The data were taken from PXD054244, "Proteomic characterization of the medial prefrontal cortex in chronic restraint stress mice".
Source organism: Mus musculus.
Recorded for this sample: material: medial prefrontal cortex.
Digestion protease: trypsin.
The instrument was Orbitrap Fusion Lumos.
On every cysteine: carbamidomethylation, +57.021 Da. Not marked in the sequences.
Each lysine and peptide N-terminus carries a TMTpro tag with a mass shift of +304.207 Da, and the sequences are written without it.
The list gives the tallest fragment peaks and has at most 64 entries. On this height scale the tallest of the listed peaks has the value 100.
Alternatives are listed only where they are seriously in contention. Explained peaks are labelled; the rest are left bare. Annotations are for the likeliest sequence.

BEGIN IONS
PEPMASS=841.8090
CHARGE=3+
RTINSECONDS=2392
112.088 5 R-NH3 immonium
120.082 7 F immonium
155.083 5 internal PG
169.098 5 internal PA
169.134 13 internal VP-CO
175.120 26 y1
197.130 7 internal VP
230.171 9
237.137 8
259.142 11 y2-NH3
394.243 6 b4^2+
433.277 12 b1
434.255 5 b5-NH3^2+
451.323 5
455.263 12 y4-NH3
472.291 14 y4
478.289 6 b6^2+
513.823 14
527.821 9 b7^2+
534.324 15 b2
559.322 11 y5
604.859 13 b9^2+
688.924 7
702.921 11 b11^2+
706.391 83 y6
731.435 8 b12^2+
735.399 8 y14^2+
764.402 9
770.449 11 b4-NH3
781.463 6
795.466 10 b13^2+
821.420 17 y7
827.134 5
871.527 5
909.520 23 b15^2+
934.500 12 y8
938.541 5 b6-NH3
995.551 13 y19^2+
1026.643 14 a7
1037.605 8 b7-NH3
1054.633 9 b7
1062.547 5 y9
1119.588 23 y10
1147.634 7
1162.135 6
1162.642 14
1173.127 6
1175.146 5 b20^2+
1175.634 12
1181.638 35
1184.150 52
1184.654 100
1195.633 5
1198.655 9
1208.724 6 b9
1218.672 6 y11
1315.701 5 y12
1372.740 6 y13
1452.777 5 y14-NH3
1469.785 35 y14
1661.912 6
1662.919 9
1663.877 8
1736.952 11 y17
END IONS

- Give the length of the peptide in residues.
  Peptide length = 21 residues.

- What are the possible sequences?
  QTPRPAVPGPVGQLDFSPVTR
Confidence in the match: confident
Close rivals: nothing close

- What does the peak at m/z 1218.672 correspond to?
  m/z 1218.672 is y11: the last 11 residues (VGQLDFSPVTR), charge 1+.

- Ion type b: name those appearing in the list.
  b1, b2, b4, b6, b7, b9, b11, b12, b13, b15 and b20.

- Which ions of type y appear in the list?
  y1, y4, y5, y6, y7, y8, y9, y10, y11, y12, y13, y14, y17 and y19.

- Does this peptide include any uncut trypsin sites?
  Zero.